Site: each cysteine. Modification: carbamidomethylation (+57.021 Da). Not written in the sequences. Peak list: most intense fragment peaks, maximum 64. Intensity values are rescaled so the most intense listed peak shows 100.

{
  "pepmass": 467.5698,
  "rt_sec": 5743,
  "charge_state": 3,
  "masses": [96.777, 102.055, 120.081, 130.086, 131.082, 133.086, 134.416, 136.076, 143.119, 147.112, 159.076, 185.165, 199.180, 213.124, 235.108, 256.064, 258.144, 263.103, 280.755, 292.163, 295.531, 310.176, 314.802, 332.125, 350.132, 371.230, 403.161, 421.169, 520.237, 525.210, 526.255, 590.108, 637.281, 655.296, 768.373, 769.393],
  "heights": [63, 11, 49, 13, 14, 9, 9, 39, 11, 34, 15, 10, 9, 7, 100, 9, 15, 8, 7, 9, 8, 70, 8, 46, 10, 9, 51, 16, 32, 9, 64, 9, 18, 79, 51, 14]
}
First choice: DFSAVLLESEYK
How sure: very high, 99%
Chemical formula: C64H97N13O22 | Protein: Immunity protein WapI (wapI, Q07836) | Residues: 43-54 | Neutral mass: 1399.688 Da
Matched peaks: E immonium 102.06; F immonium 120.08; y1-NH3 130.09; int SA-CO 131.08; Y immonium 136.08; y1 147.11; int SA 159.08; a2 235.11; int SAV 258.14; b2 263.10; y2-H2O 292.16; y2 310.18; b3-H2O 332.13; b3 350.13; int SAVL 371.23; b4-H2O 403.16; b4 421.17; b5 520.24; y4 526.26; y5-H2O 637.28; y5 655.30; y6 768.37

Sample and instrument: The study's record names Escherichia coli and Bacillus subtilis subsp. subtilis 6051-HGW. Conditions of this sample: strain: ATCC 6051; material: cells; medium: Bacillus minimal medium with glucose; treatment: glucose-2-13C labeling; dose: 0% 13C2 glucose (natural abundance). Digestion of the proteins employed trypsin. Peptides were fragmented with HCD and the spectra were recorded on Q Exactive Plus.